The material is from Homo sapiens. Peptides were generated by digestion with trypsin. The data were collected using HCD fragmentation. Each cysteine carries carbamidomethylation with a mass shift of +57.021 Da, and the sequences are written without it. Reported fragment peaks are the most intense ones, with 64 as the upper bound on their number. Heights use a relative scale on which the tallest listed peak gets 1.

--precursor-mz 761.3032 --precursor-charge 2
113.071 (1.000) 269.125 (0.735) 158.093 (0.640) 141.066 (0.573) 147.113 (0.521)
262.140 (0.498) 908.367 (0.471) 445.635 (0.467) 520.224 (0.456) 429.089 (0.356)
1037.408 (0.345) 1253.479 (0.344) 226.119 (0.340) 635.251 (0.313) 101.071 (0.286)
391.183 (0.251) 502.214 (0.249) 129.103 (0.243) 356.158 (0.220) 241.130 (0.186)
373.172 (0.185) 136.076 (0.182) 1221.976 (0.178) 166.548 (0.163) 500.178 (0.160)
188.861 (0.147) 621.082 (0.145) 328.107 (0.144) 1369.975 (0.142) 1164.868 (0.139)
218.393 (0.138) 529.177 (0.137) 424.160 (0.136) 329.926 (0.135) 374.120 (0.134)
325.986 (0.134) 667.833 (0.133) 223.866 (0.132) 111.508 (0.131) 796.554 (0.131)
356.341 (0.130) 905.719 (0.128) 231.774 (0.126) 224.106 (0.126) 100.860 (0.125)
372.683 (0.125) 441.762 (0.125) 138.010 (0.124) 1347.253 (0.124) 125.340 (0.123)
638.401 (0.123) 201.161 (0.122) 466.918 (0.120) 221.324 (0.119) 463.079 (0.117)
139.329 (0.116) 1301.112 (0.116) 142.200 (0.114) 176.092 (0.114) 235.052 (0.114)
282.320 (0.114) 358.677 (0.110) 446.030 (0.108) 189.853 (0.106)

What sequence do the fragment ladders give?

Precursor m/z = 761.3032, charge = 2+, neutral mass = 1520.592 Da.

Starting from water plus a proton (19.018), the y series reads from the C-terminus:
y1 147.113: +128.095 = K
y2 262.140: +115.027 = D
y3 391.183: +129.043 = E
y4 520.224: +129.041 = E
y5 635.251: +115.027 = D
y7 908.367: +273.116 = a gap consistent with C(+57.02) + L/I, or S + W
y8 1037.408: +129.041 = E
y10 1253.479: +216.071 = a gap consistent with D + T, or E + S
Last y ion to whole peptide (MH+): 268.12 = a stretch that the mass alone does not identify

b series | from N-terminus | start H+ (1.007):
b1 141.066: +140.059 = P with the terminal +43.01
b2 269.125: +128.059 = Q
b3 356.158: +87.033 = S

The complement of y 1037.408 lies 129.04 from b 356.158: E

Putting the steps together: (carb)-PQSEE{273.116}DEEDK. This is not a full sequence.

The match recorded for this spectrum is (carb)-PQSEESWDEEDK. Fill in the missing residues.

- SW: calculated 273.111, observed 273.116
Its calculated mass is 1520.590 Da, and the precursor gives 1520.592.

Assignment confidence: 0.99
Annotated peaks: imm Q = 101.071, a1+ = 113.071, y1-H2O+ = 129.103, b1+ = 141.066, y1+ = 147.113, a2+ = 241.130, y2+ = 262.140, b2+ = 269.125, b3+ = 356.158, y3-H2O+ = 373.172, int. DEE = 374.120, y3+ = 391.183, y4-H2O+ = 502.214, y4+ = 520.224, y5+ = 635.251, y7+ = 908.367, y8+ = 1037.408, y10+ = 1253.479